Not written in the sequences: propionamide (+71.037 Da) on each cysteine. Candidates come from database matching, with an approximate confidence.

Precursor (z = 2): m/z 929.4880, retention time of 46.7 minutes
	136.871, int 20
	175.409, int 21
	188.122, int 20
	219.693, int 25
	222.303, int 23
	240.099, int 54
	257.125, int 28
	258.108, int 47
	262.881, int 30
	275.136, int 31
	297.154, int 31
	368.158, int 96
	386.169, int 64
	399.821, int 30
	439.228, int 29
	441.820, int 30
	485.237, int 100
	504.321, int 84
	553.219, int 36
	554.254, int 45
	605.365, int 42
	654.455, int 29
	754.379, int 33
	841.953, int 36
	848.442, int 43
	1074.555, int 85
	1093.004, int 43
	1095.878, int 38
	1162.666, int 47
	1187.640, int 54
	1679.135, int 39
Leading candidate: [Formyl]-QTQVSVLPEGGETPLFK (confidence 90%)
Modifications: formylation on the N-terminus
Elemental formula: C83H132N20O28
Calculated monoisotopic mass: 1856.9520 Da
Precursor error: +5.1 ppm
Matched intensity: 54%
Bond coverage: 8 of 16
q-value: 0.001
Precursor neutral mass: 1856.961 Da
Stretches of unproven order: Q1-T2, S5-V6, P8-E9, G10-E12, P14-K17
Annotation: 240.099 -> b2-H2O; 258.108 -> b2; 368.158 -> b3-H2O; 386.169 -> b3; 485.237 -> b4; 504.321 -> y4; 554.254 -> b5-H2O; 605.365 -> y5; 848.442 -> y8; 1074.555 -> y10; 1187.640 -> y11

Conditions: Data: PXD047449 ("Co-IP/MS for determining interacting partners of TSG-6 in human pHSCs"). The sample comes from Homo sapiens. Sample conditions: material: primary hepatic stellate cells; treatment: vehicle (PBS); time: 1 h; extract: anti-His tag co-immunoprecipitation. Digested with trypsin. Peptides were fragmented with HCD and the spectra were recorded on Orbitrap Fusion.